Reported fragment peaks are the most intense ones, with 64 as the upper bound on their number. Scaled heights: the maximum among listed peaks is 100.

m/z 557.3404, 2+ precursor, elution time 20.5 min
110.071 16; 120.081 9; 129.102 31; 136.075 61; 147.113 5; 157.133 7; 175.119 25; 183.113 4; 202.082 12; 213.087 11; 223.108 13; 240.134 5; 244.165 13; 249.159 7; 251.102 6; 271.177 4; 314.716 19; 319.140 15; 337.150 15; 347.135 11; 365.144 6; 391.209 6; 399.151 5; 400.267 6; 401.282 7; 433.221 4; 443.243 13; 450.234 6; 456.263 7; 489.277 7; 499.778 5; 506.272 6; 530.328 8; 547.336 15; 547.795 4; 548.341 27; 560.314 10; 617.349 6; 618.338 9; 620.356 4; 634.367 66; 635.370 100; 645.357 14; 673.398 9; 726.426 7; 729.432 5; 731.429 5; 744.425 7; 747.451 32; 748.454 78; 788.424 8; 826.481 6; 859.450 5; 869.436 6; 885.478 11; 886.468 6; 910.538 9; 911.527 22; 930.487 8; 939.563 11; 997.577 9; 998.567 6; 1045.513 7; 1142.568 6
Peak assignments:
175.119 → y1 +R
401.282 → y3 +IL
314.716 → y5²⁺ +RA
826.481 → b8
939.563 → b9 +L
271.177 → y2-NH3
726.426 → y6-NH3
910.538 → y8-NH3
997.577 → y9-NH3
240.134 → b3-H2O
548.341 → parent-H2O²⁺
Likeliest peptide: VSAIDRAILR
Confidence: 90%
Modified residues: none
Theoretical neutral mass: 1112.6666 Da
Share of listed intensity explained: 14%
Taxon: Akkermansia muciniphila
Observed mass: 1112.666 Da
Residues the ladder does not order: V1-D5, R6-A7
Another precursor seems to contribute: GGSYLSFRPK (2+, m/z 556.30): y1 147.113, b3 202.082, y2 244.165, b4 365.144, y3 400.267, y4 547.336, y5 634.367, y6 747.451

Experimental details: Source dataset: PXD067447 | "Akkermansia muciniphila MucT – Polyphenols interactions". Origin (species): Akkermansia muciniphila ATCC BAA-835. Experimental condition: strain: MucT (ATCC BAA-835); material: cells; medium: basal medium; treatment: vehicle control; time: 21 h. Proteolysis was carried out with trypsin. The instrument in this experiment was Orbitrap Exploris 480; ions were fragmented by HCD.